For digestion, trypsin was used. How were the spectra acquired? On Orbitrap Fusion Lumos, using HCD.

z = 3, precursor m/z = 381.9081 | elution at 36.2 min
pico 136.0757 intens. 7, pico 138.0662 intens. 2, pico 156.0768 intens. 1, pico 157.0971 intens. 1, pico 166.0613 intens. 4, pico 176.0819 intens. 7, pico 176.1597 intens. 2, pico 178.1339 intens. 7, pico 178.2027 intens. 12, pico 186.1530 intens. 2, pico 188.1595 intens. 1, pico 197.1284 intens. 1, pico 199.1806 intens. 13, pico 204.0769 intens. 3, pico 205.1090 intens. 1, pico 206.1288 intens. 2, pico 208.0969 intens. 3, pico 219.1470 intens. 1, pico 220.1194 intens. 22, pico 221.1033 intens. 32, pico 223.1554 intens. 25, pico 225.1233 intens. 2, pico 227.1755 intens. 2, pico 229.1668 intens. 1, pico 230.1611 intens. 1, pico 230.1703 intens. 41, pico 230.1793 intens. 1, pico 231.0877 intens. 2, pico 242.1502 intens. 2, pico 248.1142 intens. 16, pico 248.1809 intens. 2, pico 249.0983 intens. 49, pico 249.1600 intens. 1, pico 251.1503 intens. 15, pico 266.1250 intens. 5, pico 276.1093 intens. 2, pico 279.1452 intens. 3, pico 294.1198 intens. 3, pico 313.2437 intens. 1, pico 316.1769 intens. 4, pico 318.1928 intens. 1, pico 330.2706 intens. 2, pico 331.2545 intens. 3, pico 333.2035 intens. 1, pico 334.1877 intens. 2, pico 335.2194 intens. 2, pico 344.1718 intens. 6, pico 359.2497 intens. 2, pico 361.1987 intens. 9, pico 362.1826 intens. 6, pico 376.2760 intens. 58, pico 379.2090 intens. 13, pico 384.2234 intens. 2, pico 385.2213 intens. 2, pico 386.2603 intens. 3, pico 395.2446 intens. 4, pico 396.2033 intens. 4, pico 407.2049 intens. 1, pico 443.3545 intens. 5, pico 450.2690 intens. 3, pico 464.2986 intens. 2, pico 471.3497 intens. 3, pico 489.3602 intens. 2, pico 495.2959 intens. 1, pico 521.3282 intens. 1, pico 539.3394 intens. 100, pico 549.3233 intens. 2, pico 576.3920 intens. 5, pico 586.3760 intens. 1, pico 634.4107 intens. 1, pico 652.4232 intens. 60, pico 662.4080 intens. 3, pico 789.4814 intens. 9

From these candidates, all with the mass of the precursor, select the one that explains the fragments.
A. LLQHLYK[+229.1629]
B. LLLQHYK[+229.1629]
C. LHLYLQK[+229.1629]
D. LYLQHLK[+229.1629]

Chosen: A (LLQHLYK[+229.1629]).

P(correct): 98%
Ions assigned: 539.3394 [y2] | 652.4232 [y3] | 376.2760 [y1] | 230.1703 [cleaved tag] | 223.1554 [internal HL-CO] | 251.1503 [internal HL] | 379.2090 [internal LQH] | 199.1806 [a2] | 789.4814 [y4] | 136.0757 [immonium Y] | 266.1250 [internal QH] | 395.2446 [y4++] | 227.1755 [b2] | 359.2497 [y1-NH3] | 242.1502 [internal LQ] | 634.4107 [y3-H2O] | 521.3282 [y2-H2O]